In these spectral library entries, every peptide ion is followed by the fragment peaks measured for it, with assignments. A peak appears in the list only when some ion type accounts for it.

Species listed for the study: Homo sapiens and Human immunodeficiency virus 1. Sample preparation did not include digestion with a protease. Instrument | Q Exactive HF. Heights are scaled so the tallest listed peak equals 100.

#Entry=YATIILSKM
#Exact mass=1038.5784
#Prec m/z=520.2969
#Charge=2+
74.06 (11) imm. T
84.08 (14) imm. K-NH3
86.10 (29) imm. L/I
104.05 (6) imm. M
136.08 (100) imm. Y
150.06 (9) y1
173.09 (3) int. AT
187.14 (25) int. TI-CO
199.18 (4) int. II-CO
201.12 (2) int. LS
207.11 (91) a2
215.14 (18) int. TI
227.18 (7) int. II
235.11 (51) b2
261.13 (2) y2-NH3
268.17 (5) int. ATI-H2O
278.15 (21) y2
286.18 (2) int. ATI
310.21 (5) int. TII-H2O
311.21 (2) int. LSK-H2O
314.21 (4) int. ILS
318.14 (25) b3-H2O
328.22 (15) int. TII
329.22 (4) int. LSK
336.16 (23) b3
340.26 (2) int. IIL
347.17 (2) y3-H2O
365.19 (29) y3
399.26 (4) int. ATII
421.24 (4) a4
427.29 (1) int. IILS
431.23 (14) b4-H2O
441.31 (4) int. TIIL
442.30 (4) int. ILSK
449.24 (4) b4
460.26 (2) y4-H2O
478.27 (29) y4
534.33 (1) a5
544.31 (7) b5-H2O
562.32 (2) b5
573.34 (2) y5-H2O
591.35 (52) y5
657.40 (3) b6-H2O
704.44 (13) y6
744.43 (2) b7-H2O
787.47 (4) y7-H2O
805.48 (26) y7
858.51 (11) y8-H2O
876.52 (8) y8
END
Assignment confidence: 0.99

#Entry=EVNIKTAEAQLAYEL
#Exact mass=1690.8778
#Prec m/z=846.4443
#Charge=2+
132.10 (10) y1
136.08 (100) imm. Y
201.12 (20) a2
211.11 (5) b2-H2O
229.12 (11) b2
243.13 (61) y2-H2O
261.14 (15) y2
313.19 (7) int. AQL
315.17 (6) a3
325.15 (14) b3-H2O
343.16 (16) b3
364.15 (6) int. AYE
424.21 (15) y3
428.25 (8) a4
430.23 (5) int. KTAE
438.23 (8) b4-H2O
456.25 (9) b4
599.33 (18) b11^2+
885.47 (9) b8
956.51 (7) b9
1066.55 (11) b10-H2O
1084.56 (71) b10
1179.63 (6) b11-H2O
1197.65 (9) b11
1268.68 (23) b12
END
Assignment confidence: 0.99

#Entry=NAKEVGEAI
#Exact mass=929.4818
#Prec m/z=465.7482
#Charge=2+
72.08 (49) imm. V
84.04 (4) imm. E-H2O
84.08 (26) imm. K-NH3
86.10 (100) imm. L/I
102.06 (8) imm. E
132.10 (72) y1
185.13 (2) y2-H2O
186.09 (2) b2
203.14 (36) y2
258.11 (5) int. GEA
263.14 (29) b5-NH3^2+
297.16 (2) b3-NH3
415.18 (3) int. EVGE
426.20 (3) b4-NH3
443.22 (4) b4
525.27 (4) b5-NH3
542.29 (5) b5
599.31 (4) b6
710.35 (3) b7-H2O
728.36 (16) b7
745.41 (3) y7
799.39 (4) b8
END
Assignment confidence: 0.99

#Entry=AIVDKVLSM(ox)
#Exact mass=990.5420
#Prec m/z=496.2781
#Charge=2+
72.08 (49) imm. V
84.08 (13) imm. K-NH3
86.10 (87) imm. L/I
102.05 (3) y1-CH4SO
157.13 (100) a2
185.13 (50) b2
187.11 (4) int. VD-CO
215.10 (2) int. VD
235.07 (2) y2-H2O
253.08 (17) y2
284.20 (2) b3
343.20 (5) int. VDK
366.17 (4) y3
442.27 (9) int. VDKV
456.28 (2) int. IVDK
465.24 (2) y4
593.33 (6) y5
626.38 (1) b6
644.36 (2) y6-CH4SO
708.36 (18) y6
743.43 (1) y7-CH4SO
807.43 (22) y7
END
Assignment confidence: 0.99

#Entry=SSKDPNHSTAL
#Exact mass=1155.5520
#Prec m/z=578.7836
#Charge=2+
84.08 (36) imm. K-NH3
86.10 (12) imm. L/I
110.07 (22) imm. H
132.10 (9) y1
147.08 (8) a2
175.07 (9) b2
203.14 (12) y2
242.11 (6) int. STA-H2O
260.12 (3) int. STA
285.15 (4) b3-H2O
303.17 (7) b3
304.19 (4) y3
349.16 (4) int. PNH
391.22 (3) y4
400.18 (6) b4-H2O
418.19 (47) b4
436.19 (4) int. PNHS
528.28 (6) y5
535.27 (6) y10^2+
608.28 (5) int. PNHSTA
721.36 (3) y7-H2O
739.37 (29) y7
766.35 (26) b7
853.38 (26) b8
854.40 (17) y8
936.41 (35) b9-H2O
954.43 (12) b9
982.49 (11) y9
1007.45 (25) b10-H2O
1025.46 (26) b10
1156.56 (100) precursor
END
Assignment confidence: 0.99